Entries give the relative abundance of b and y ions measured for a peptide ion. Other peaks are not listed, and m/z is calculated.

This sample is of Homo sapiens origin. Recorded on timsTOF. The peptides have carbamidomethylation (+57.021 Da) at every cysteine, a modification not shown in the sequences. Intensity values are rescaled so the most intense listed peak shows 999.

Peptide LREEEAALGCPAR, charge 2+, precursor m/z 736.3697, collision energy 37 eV
343.209 999 y3
528.278 735 b4
560.261 258 y5
657.320 799 b5
673.345 226 y6
728.357 309 b6
799.394 425 b7
1202.547 239 y11

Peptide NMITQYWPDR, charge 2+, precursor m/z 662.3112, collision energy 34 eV
246.091 400 b2
359.175 319 b3
387.199 508 y3
460.222 670 b4
573.278 999 y4
588.281 308 b5
736.341 265 y5
864.400 378 y6
965.448 718 y7
1034.476 49 b8
1078.532 421 y8

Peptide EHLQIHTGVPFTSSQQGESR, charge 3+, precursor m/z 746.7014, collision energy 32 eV
448.215 587 y4
458.735 524 b8^2
508.270 524 b9^2
612.286 657 y11^2
621.336 482 b5
630.330 426 b11^2
680.854 685 b12^2
704.332 210 y6
758.394 314 b6
791.364 524 y7
809.384 999 y15^2
859.442 461 b7
878.396 349 y8
916.464 230 b8
929.956 251 y17^2
979.444 866 y9
1015.532 433 b9
1126.512 70 y10
1223.565 286 y11

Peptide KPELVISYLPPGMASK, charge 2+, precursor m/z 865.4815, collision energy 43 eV
305.182 383 y3
468.282 519 b4
493.244 298 y5
567.350 337 b5
590.297 642 y6
680.434 746 b6
687.349 999 y7
767.466 324 b7
800.433 318 y8
930.529 402 b8
1043.614 409 b9
1050.529 363 y10
1163.613 370 y11
1262.681 246 y12
1375.765 65 y13

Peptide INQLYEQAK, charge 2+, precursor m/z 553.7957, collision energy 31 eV
346.208 441 y3
356.193 536 b3
475.251 147 y4
638.314 668 y5
751.398 441 y6
879.457 999 y7
993.500 264 y8

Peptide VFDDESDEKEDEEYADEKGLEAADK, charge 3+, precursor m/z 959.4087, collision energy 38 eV
404.214 511 y4
477.198 511 b4
606.241 999 b5
655.257 743 b11^2
784.300 519 b13^2
831.457 364 y8
958.863 77 b16^2
1075.527 178 y10
1092.477 395 y19^2
1146.564 457 y11
1237.006 643 b21^2
1308.043 70 b23^2

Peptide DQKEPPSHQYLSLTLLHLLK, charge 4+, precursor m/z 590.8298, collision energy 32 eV
373.281 599 y3
501.230 974 b4
510.340 999 y4
524.246 624 b9^2
623.424 524 y5
705.836 275 b12^2
736.508 749 y6
782.368 191 b7
812.902 225 b14^2
837.556 466 y7
919.427 491 b8
950.640 408 y8

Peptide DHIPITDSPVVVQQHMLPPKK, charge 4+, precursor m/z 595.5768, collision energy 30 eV
463.230 856 b4
469.313 428 y4
576.314 392 b5
603.345 666 y10^2
652.879 559 y11^2
702.413 773 y12^2
794.456 999 y14^2
879.421 797 b8

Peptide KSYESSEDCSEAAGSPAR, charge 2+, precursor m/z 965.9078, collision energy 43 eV
343.209 679 y3
487.262 470 y5
508.240 559 b4
558.299 450 y6
629.337 579 y7
682.304 999 b6
758.379 370 y8
845.411 360 y9
926.374 559 b8
1005.442 659 y10
1120.469 659 y11

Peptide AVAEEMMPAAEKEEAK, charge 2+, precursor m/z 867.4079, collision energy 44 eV
500.235 999 b5
604.330 453 y5
631.276 773 b6
733.373 258 y6
762.316 476 b7
972.500 726 y9
1103.540 289 y10
1234.581 180 y11

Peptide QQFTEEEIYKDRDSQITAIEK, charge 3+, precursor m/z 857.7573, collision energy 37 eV
276.155 921 y2
404.193 572 b3
460.277 456 y4
638.331 892 y11^2
702.378 999 y12^2
763.326 902 b6
784.373 271 b12^2
840.452 659 y14^2
904.973 611 y15^2
1034.016 689 y17^2
1092.016 97 b18^2
1158.074 630 y19^2
1160.627 572 y10
1222.103 572 y20^2

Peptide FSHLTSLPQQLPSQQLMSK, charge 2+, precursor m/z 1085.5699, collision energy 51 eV
234.145 459 y2
365.185 664 y3
372.167 999 b3
478.269 554 y4
485.251 725 b4
586.298 438 b5
606.328 267 y5
673.330 459 b6
734.387 705 y6
786.414 595 b7
821.419 383 y7
918.471 698 y8
1011.526 506 b9
1031.555 240 y9
1139.584 287 b10
1252.668 308 b11
1384.725 342 y12
1497.809 267 y13

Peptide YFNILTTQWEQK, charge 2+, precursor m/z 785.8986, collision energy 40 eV
425.182 717 b3
538.266 602 b4
590.293 538 y4
651.350 999 b5
718.352 384 y5
819.400 295 y6
920.447 256 y7
981.504 359 b8
1033.531 833 y8

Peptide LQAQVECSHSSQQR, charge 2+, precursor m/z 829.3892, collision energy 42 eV
242.150 370 b2
313.187 154 b3
441.246 280 b4
518.268 386 y4
540.314 374 b5
605.300 357 y5
669.357 284 b6
742.359 252 y6
829.387 999 b7
829.391 422 y7
916.419 305 b8
989.422 252 y8
1053.478 97 b9
1118.464 288 y9
1217.533 235 y10
1345.591 227 y11
1416.628 49 y12